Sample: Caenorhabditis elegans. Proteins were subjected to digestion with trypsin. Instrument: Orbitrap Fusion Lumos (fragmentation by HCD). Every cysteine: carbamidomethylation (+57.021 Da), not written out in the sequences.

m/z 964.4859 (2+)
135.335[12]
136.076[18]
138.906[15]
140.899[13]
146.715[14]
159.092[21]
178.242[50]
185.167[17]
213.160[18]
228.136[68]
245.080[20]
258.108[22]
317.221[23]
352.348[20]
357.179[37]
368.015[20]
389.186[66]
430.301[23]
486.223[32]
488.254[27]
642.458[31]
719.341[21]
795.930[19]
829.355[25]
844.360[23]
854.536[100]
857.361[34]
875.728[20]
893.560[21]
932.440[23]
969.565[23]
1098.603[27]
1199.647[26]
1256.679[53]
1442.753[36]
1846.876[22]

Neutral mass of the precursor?
1926.957 Da, which is the difference m/z − 1.00728 multiplied by 2.

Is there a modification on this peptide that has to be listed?
Modifications to report: none.

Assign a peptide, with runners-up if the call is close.
* VQEEWGTEDPDVLIGLK	very strong

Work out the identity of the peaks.
159.092 (immonium W), 185.167 (internal VL-28), 213.160 (internal VL), 228.136 (b2), 245.080 (internal ED), 258.108 (internal QE), 317.221 (y3), 357.179 (b3), 430.301 (y4), 486.223 (b4), 642.458 (y6), 854.536 (y8), 969.565 (y9), 1098.603 (y10), 1199.647 (y11), 1256.679 (y12), 1442.753 (y13)

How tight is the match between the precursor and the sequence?
Theoretical m/z = 964.4860, thus error = -0.1 ppm.

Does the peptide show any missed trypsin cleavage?
There are none.